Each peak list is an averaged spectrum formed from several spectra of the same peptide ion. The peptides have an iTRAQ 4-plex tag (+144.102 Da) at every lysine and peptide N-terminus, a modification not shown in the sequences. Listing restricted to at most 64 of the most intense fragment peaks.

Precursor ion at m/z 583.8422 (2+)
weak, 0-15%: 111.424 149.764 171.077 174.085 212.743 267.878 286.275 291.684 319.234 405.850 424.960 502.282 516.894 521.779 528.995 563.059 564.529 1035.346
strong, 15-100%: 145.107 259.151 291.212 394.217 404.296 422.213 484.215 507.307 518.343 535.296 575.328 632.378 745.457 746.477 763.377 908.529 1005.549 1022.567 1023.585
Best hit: NYLNNIK [99%]
Modifications: only the fixed ones
Elemental formula: C47[13C]6H87N13[15N]2O14
Calculated mass: 1165.6699 Da
Share of listed intensity explained: 58%
Backbone bonds with an ion: 6 of 6
Order taken from the database: none
Ion assignments:
291.212	y1
259.151	b1
632.378	y4
404.296	y2
422.213	b2
763.377	b5
745.457	y5
145.107	intact tag
908.529	y6
394.217	a2
535.296	b3
575.328	prec-NH3(2+)
518.343	y3
507.307	a3

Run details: The sample under study is from Plasmodium falciparum. The technique used to fragment the peptides was HCD.